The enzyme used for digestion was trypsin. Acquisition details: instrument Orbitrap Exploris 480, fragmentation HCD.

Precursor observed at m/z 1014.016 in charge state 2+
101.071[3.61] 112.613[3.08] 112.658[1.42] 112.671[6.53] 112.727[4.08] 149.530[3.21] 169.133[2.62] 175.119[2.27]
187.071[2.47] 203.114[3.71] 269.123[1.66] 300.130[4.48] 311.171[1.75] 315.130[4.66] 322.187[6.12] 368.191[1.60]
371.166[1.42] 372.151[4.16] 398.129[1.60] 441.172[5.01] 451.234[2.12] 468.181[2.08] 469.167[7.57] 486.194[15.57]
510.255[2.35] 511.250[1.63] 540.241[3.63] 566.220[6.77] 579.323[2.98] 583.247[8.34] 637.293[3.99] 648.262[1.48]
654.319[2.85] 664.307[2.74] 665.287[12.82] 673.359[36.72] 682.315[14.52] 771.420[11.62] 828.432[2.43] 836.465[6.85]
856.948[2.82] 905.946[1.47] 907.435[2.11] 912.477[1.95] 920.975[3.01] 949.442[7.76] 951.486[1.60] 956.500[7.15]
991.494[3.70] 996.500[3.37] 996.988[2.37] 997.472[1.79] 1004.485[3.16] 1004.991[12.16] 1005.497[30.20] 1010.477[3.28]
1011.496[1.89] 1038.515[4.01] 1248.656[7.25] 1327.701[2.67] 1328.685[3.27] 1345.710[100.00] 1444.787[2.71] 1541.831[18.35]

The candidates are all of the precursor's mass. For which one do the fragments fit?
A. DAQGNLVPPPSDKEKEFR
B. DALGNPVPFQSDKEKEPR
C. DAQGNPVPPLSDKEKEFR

C
Matched fragment ions of the b and y series: 17 for A, 4 for B and 22 for C.

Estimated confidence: very strong, 99%
Peak annotations:
175.119  y1
322.187  y2
451.234  y3
579.323  y4
836.465  y6
951.486  y7
1038.515  y8
1248.656  y10
1345.710  y11
673.359  y11 2+
1444.787  y12
1541.831  y13
771.420  y13 2+
856.948  y15 2+
920.975  y16 2+
956.500  y17 2+
187.071  b2
315.130  b3
372.151  b4
486.194  b5
583.247  b6
682.315  b7
1327.701  y11-H2O
1328.685  y11-NH3
468.181  b5-H2O
469.167  b5-NH3
566.220  b6-NH3
664.307  b7-H2O
665.287  b7-NH3
654.319  a7
1005.497  prec-NH3 2+
269.123  internal GNP
300.130  internal QGN
311.171  internal NPV
368.191  internal GNPV
371.166  internal AQGN
510.255  internal PPLSD
101.071  immonium Q